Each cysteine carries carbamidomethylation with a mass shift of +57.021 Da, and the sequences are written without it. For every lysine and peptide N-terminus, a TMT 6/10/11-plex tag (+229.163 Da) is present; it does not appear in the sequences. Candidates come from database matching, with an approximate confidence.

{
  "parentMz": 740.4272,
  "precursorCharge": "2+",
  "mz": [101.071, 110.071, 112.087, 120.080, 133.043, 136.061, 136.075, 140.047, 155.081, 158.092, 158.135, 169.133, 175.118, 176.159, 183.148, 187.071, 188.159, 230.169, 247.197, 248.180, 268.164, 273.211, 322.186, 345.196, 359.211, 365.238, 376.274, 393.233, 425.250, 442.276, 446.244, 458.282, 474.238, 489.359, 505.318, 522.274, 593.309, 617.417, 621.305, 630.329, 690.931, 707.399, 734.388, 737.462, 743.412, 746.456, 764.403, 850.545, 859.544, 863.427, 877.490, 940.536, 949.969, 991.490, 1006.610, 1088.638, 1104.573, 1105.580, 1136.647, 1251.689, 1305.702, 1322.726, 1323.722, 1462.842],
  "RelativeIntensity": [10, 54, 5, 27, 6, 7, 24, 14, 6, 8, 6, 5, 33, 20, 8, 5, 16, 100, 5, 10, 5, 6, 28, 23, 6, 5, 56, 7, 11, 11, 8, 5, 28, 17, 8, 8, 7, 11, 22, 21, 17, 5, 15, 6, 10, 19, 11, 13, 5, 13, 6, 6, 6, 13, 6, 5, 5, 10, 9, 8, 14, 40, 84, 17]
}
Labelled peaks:
* 376.274 = y1
* 489.359 = y2
* 617.417 = y3
* 746.456 = y4
* 859.544 = y5
* 1006.610 = y6
* 345.196 = b1
* 474.238 = b2
* 621.305 = b3
* 734.388 = b4
* 863.427 = b5
* 991.490 = b6
* 1104.573 = b7
* 446.244 = a2
* 593.309 = a3
* 101.071 = imm Q
* 120.080 = imm F
* 230.169 = cleaved tag
Assignment: DEFIEQLK (secure, 99%)
Mods: only the fixed ones
Calculated monoisotopic mass: 1478.8386 Da
Bonds covered: 7 of 7
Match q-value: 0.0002
Species: Nematostella vectensis
Observed mass: 1478.840 Da

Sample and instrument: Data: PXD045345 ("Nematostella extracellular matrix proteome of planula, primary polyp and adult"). The material is from Nematostella vectensis. Recorded for this sample: material: decellularized mesoglea (extracellular matrix). Proteins were digested with trypsin. The instrument used was Q Exactive.